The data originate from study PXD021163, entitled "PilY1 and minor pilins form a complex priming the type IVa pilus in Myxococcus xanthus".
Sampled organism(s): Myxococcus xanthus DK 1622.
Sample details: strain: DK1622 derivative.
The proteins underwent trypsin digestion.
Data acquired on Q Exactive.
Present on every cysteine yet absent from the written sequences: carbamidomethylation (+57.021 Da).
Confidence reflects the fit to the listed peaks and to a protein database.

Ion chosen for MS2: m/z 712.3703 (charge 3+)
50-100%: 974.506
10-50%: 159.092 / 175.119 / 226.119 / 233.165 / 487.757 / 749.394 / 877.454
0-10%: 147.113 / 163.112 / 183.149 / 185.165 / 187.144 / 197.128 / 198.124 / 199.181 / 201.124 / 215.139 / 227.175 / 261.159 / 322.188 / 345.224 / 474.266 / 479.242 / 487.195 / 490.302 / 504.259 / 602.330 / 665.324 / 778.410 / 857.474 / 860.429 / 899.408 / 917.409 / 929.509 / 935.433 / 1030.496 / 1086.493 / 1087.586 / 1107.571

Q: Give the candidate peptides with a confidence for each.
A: FIWGAGDTSLLPQFQEAVR, probability 99%

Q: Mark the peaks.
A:
159.09,immonium W
175.12,y1
198.12,internal PQ-CO
199.18,internal LL-CO
201.12,internal SL
226.12,internal PQ
227.18,internal LL
233.17,a2
261.16,b2
345.22,y3
474.27,y4
479.24,y8-NH3++
487.76,y8++
504.26,b4
602.33,y5
749.39,y6
860.43,y7-NH3
877.45,y7
917.41,b9-H2O
935.43,b9
974.51,y8
1030.50,b10-H2O
1087.59,y9

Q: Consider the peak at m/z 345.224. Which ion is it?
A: m/z 345.224 is identified as y3, representing the last 3 residues (AVR), charge 1+.